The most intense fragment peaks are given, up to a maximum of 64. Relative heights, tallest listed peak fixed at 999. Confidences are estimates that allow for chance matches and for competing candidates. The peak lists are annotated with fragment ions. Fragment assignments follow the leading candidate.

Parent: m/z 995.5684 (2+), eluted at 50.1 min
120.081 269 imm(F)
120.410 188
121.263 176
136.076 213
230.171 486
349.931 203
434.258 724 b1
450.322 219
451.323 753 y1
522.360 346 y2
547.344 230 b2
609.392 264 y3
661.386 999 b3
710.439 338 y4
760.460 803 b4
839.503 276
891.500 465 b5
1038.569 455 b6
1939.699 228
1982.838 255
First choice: [TMTpro]-ELNVMFIETSAK[TMTpro] [near certain]
Modified residues: a TMTpro tag on the N-terminus and a TMTpro tag on K12; Theoretical neutral mass: 1989.1102 Da; Error: +6.1 ppm; Share of listed intensity explained: 72%; Source protein: Ras-related protein Rab-6A (Rab6a, P35279); Residues: 147-158; Observed mass: 1989.122 Da; Order taken from the database: I7-E8

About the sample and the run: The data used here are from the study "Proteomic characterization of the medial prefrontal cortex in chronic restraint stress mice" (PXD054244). The sample analysed here came from Mus musculus. Experimental condition: material: medial prefrontal cortex. Peptides were produced with trypsin as the protease. Instrument for these spectra: Orbitrap Fusion Lumos.